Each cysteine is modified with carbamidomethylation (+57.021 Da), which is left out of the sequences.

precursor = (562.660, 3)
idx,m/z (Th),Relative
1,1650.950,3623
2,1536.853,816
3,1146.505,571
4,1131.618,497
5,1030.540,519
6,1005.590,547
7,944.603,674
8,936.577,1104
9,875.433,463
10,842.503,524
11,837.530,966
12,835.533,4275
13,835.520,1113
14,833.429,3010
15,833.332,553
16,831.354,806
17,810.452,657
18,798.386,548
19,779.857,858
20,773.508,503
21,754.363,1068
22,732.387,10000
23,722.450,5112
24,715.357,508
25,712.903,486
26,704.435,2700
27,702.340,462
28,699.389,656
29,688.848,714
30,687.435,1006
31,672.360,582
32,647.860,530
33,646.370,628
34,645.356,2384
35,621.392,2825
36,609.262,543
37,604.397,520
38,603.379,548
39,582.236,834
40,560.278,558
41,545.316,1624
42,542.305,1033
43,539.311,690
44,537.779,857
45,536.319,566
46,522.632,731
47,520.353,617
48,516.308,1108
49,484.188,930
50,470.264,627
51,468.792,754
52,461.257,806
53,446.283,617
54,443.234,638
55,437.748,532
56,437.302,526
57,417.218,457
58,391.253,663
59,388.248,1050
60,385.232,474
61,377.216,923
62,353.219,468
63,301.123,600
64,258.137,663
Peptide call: LLTPITTLTSEQIQK [0.90]
PTMs: none
Monoisotopic mass: 1684.9611 Da
Matched intensity: 45%
From protein: Collagen alpha-3(VI) chain (COL6A3, P12111)
Taxon: Homo sapiens
Neutral mass: 1684.958 Da
Residues the ladder does not order: L1-L8, I13-K15
Interpreted peaks: {"y3": 388.248, "y7^2": 417.218, "y4": 516.308, "b5-H2O": 520.353, "b6-H2O": 621.392, "y5": 645.356, "y6-NH3": 715.357, "b7-H2O": 722.450, "y6": 732.387, "y7": 833.429, "b8-H2O": 835.533, "b9-H2O": 936.577, "y9-NH3": 1030.540}

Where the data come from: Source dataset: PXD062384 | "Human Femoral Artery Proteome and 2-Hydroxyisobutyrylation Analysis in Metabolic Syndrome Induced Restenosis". The sample analysed here came from Homo sapiens. Digested with trypsin. The peptides were measured on timsTOF Pro. Note that fragments of known charge are reported as if singly charged.